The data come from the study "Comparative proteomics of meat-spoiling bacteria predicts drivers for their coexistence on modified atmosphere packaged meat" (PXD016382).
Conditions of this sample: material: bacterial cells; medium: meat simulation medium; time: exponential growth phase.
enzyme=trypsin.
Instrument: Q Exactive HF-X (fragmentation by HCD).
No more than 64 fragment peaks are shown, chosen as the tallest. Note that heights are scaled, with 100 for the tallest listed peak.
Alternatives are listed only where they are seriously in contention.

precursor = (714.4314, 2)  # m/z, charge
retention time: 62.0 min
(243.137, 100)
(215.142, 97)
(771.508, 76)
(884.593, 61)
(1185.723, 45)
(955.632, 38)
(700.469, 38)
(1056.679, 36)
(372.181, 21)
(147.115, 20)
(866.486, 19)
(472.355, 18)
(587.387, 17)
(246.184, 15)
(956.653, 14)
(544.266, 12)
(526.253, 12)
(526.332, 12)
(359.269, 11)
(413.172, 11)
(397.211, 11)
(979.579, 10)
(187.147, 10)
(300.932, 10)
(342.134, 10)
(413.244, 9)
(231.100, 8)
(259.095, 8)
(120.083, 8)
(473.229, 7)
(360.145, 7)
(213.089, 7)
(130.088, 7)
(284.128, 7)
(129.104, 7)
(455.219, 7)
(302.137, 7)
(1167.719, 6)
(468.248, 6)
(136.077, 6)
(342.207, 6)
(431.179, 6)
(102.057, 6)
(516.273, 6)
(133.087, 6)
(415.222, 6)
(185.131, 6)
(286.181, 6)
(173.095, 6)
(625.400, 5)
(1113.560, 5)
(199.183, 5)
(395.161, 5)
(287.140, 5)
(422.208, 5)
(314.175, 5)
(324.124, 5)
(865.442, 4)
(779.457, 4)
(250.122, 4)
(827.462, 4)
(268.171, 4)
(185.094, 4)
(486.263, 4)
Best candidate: LEETALALDLLVK [0.99]
Modifications: none | Elemental formula: C65H114N14O21 | Monoisotopic mass: 1426.8283 Da | Error: +14.0 ppm | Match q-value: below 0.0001 | Neutral mass: 1426.848 Da
Fragment matches: 102.057 Imm-E, 129.104 y1-H2O, 130.088 y1-NH3, 147.115 y1, 185.131 int(AL), 213.089 int(ET-H2O), 215.142 a2, 231.100 int(ET), 243.137 b2, 246.184 y2, 259.095 int(EE), 268.171 int(TAL-H2O), 284.128 int(ETA-H2O), 286.181 int(TAL), 302.137 int(ETA), 342.134 int(EET-H2O), 342.207 int(LDL), 359.269 y3, 360.145 int(EET), 372.181 b3, 413.244 int(LALD), 415.222 int(ETAL), 431.179 int(EETA), 455.219 b4-H2O, 472.355 y4, 473.229 b4, 516.273 a5, 526.253 b5-H2O, 544.266 b5, 587.387 y5, 700.469 y6, 771.508 y7, 884.593 y8, 955.632 y9, 1056.679 y10, 1167.719 y11-H2O, 1185.723 y11
Probably co-isolated: ATNYLSAGMIFLK, 2+, precursor 714.89. Ions: 173.095 b2, 287.140 b3, 779.457 y7, 866.486 y8, 979.579 y9